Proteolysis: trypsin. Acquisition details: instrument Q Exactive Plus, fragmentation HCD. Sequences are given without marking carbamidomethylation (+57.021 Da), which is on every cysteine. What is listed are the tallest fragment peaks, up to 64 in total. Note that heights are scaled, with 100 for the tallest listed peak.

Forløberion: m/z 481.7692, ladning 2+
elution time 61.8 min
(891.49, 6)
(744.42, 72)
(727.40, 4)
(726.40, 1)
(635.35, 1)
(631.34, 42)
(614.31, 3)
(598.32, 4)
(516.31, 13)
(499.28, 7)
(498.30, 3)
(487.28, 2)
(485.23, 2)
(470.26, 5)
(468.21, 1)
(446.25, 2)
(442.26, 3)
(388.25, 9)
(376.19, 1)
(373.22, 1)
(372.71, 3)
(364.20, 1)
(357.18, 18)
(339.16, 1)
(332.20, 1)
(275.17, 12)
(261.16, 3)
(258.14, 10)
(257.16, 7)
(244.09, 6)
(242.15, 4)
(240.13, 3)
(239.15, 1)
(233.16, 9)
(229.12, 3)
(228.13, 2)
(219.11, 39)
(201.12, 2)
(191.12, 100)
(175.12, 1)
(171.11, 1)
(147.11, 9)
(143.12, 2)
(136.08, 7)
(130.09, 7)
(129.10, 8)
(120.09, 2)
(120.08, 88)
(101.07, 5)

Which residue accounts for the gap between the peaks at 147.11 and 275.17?
It works out to 128.06, which fits glutamine (Q) (residue mass 128.06).

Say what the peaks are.
147.11: y1
275.17: y2
388.25: y3
516.31: y4
631.34: y5
744.42: y6
372.71: y6++
891.49: y7
446.25: y7++
219.11: b2
332.20: b3
129.10: y1-H2O
130.09: y1-NH3
257.16: y2-H2O
258.14: y2-NH3
498.30: y4-H2O
499.28: y4-NH3
614.31: y5-NH3
727.40: y6-NH3
364.20: y6-NH3++
191.12: a2
201.12: int. LD-CO
229.12: int. LD
233.16: int. FL-CO
242.15: int. QL
244.09: int. DQ
261.16: int. FL
357.18: int. LDQ
376.19: int. FLD
470.26: int. LDQL
485.23: int. DQLQ
101.07: imm. Q
120.08: imm. F

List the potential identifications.
AFLDQLQK
Certainty: 99%

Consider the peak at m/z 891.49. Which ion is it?
Ion: y7. m/z: 891.49. Corresponds to the last 7 residues (FLDQLQK), charge 1+.

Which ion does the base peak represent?
m/z 191.12 is labelled a2, which refers to the first 2 residues (AF), charge 1+, minus CO.